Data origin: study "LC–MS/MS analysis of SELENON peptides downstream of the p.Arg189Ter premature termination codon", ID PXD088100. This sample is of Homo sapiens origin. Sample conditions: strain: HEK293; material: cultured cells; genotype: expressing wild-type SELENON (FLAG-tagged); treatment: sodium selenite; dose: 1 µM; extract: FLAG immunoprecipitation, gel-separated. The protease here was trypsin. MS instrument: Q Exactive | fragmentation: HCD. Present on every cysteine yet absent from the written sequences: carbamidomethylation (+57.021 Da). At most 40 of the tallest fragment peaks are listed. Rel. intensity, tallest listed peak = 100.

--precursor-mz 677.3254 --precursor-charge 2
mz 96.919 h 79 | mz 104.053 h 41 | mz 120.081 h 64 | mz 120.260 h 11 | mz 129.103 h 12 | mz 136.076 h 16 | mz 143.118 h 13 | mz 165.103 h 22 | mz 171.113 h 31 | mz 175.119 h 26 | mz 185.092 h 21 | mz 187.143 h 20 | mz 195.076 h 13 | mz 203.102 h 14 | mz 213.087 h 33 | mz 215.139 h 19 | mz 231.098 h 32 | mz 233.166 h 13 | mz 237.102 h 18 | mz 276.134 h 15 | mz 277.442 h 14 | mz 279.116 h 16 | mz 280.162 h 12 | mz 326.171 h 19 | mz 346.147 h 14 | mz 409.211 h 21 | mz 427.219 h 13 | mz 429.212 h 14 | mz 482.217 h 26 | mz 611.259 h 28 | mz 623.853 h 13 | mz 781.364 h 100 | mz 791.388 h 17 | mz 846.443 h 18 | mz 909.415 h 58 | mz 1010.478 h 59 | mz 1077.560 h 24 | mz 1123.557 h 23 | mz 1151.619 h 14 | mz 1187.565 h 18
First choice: ETLTQGLEFCR
ID confidence: 99%
Next best: nothing close
Modified residues: only the fixed ones; Formula: C57H92N16O20S; Calculated monoisotopic mass: 1352.6395 Da; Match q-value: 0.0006; Order not shown by the fragments: E1-T2, G6-L7, F9-C10
Ions assigned: 781.364 y6; 120.081 imm(F); 1010.478 y8; 909.415 y7; 213.087 b2-H2O; 231.098 b2; 171.113 GL internal; 611.259 y4; 175.119 y1; 482.217 y3; 1123.557 y9; 187.143 TL-CO internal; 326.171 b3-H2O; 215.139 TL internal; 203.102 a2; 427.219 b4-H2O; 143.118 GL-CO internal